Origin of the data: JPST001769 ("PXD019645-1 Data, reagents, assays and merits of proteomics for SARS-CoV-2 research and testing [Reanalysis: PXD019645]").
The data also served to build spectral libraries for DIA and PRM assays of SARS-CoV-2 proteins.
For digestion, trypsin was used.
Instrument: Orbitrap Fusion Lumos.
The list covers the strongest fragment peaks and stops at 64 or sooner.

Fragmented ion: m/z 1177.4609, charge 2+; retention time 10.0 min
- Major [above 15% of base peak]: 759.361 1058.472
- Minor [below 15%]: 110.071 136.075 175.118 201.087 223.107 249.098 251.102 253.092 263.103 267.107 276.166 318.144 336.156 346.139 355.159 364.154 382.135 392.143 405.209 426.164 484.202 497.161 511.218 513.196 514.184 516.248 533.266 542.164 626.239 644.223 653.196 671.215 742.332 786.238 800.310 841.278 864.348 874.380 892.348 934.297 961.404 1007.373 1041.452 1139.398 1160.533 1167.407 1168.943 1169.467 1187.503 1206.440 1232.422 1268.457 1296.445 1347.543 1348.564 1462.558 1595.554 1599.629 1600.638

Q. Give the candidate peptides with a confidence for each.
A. [+42.0106]-ASYFDEHDC[+57.0215]EPSDPEQETR
Confidence: 99%
Also possible: none

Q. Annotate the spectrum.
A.
175.118	y1
276.166	y2
405.209	y3
533.266	y4
759.361	y6
874.380	y7
1058.472	y9
1187.503	y10
1347.543	y11
1462.558	y12
1599.629	y13
800.310	y13++
201.087	b2
364.154	b3
511.218	b4
626.239	b5
892.348	b7
1007.373	b8
1167.407	b9
1296.445	b10
1595.554	b13
742.332	y6-NH3
1041.452	y9-NH3
346.139	b3-H2O
336.156	a3
864.348	a7
1168.943	prec-NH3++
223.107	internal SY-CO
249.098	internal EH-H2O
251.102	internal SY
253.092	internal HD
263.103	internal FD
267.107	internal EH
355.159	internal PEQ
382.135	internal DEH
392.143	internal FDE
426.164	internal YFD
484.202	internal PEQE
497.161	internal DEHD
513.196	internal SYFD
542.164	internal EHDC[+57.0215]
110.071	immonium H
136.075	immonium Y
1600.638	y13 iso1

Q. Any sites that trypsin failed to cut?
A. There are none.

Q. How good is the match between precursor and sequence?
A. Against the calculated m/z of 1177.4611, the error is -0.2 ppm.

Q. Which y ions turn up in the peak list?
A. y1, y2, y3, y4, y6, y7, y9, y10, y11, y12 and y13.

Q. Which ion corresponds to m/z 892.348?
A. m/z 892.348 is assigned as b7, that is, the first 7 residues (ASYFDEH), charge 1+.